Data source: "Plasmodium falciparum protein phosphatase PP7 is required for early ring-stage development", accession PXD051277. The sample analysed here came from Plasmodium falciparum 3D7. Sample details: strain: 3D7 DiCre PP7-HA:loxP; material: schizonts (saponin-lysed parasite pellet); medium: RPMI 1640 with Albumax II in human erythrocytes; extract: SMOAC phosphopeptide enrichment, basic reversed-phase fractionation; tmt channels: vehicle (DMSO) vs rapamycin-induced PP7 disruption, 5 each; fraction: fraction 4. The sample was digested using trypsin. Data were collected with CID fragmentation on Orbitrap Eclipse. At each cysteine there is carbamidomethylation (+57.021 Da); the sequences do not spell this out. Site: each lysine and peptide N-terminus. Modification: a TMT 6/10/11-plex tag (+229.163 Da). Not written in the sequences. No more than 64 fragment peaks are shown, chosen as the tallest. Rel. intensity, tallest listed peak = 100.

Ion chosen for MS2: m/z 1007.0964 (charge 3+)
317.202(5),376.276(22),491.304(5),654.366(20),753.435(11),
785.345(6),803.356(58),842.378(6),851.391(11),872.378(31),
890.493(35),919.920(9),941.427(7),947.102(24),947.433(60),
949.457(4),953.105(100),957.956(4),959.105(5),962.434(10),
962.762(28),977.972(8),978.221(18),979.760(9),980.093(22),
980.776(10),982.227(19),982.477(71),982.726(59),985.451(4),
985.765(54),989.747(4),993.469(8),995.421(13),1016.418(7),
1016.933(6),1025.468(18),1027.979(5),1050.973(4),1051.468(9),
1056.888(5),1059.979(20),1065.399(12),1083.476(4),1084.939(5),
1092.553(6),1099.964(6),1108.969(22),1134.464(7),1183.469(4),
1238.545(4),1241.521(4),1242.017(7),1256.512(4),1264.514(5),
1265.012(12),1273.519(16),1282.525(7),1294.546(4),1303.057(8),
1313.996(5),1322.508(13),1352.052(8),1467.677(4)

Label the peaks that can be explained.
317.202,b1
376.276,y1
491.304,y2
654.366,y3
753.435,y4
785.345,b5-H2O
803.356,b5
842.378,y12-H2O++
851.391,y12++
872.378,b6-H3PO4
890.493,y5
919.920,y13++
985.765,parent-CH4SO+++
993.469,y15-CH4SO++
1016.418,b16-H3PO4++
1025.468,y15++
1056.888,b16-NH3++
1059.979,y16-H3PO4++
1065.399,b16++
1083.476,b8-H3PO4
1084.939,b17-H3PO4++
1092.553,y7
1099.964,y16-H2O++
1108.969,y16++
1134.464,b18-H3PO4++
1183.469,b18++
1273.519,b20-H3PO4++
1303.057,y20-H3PO4++
1313.996,b20-NH3++
1322.508,b20++
1352.052,y20++
1467.677,y10

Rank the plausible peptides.
SPCNDS[Phospho]PNHSFNNM[Oxidation]SDHVYDK - firm

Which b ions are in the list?
b1, b5, b16, b18 and b20.